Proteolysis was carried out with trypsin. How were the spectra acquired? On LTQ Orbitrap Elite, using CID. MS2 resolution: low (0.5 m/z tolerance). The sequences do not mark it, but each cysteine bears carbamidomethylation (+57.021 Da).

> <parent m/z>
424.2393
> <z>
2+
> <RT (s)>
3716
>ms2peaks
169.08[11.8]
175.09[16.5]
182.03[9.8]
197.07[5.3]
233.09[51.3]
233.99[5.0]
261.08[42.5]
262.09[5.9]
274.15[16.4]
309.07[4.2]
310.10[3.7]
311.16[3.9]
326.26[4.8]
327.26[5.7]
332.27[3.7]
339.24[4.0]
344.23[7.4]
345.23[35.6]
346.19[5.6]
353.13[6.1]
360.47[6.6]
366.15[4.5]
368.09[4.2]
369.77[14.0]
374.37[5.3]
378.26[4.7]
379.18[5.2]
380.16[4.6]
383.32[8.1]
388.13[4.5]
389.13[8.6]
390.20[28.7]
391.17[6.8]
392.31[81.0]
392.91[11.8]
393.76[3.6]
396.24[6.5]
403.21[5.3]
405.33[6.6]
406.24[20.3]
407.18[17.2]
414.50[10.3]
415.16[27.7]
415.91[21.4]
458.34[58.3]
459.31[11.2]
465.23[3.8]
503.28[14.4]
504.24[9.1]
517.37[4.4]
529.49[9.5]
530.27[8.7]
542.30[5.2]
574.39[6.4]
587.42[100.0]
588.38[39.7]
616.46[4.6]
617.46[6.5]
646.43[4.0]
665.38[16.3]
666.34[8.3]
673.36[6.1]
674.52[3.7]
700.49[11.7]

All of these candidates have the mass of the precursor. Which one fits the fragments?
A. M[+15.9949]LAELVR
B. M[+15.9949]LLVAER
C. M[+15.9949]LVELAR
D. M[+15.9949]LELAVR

D, M[+15.9949]LELAVR. Matches among the b and y ions: 8 for A, 6 for B, 6 for C and 11 for D.

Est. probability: 0.99
Peaks accounted for: 587.42 y5, 458.34 y4, 233.09 a2, 261.08 b2, 588.38 y5 13C, 345.23 y3, 390.20 b3, 415.16 p-18^2+, 175.09 y1, 274.15 y2, 503.28 b4, 700.49 y6, 459.31 y4 13C, 391.17 b3 13C, 574.39 b5, 673.36 b6, 327.26 y3-18